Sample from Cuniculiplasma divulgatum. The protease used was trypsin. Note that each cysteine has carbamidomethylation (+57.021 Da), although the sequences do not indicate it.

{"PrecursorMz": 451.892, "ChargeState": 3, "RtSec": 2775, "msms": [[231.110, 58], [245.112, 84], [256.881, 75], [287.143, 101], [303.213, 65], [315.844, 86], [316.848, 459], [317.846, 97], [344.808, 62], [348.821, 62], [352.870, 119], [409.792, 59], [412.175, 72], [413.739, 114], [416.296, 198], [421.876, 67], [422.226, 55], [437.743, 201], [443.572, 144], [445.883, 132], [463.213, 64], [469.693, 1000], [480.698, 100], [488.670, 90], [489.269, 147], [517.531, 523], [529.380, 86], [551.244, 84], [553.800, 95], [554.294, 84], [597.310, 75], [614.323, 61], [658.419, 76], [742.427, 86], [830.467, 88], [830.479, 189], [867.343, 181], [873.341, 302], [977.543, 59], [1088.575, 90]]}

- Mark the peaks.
  y2 = 303.21 | y3 = 416.30 | precursor-H2O^3+ = 445.88 | y8^2+ = 489.27 | y4 = 529.38 | y9^2+ = 553.80 | y10^2+ = 597.31 | y5 = 658.42 | y7 = 830.47 | y8 = 977.54 | y9-H2O = 1088.58

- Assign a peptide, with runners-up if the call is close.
  CSEFGDEIIKR (fairly high)

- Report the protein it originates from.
  Isocitrate dehydrogenase (NADP(+)) (CPM_0214, A0A1R4A569), residues 389 to 399 (other genes whose proteins hold it: 1).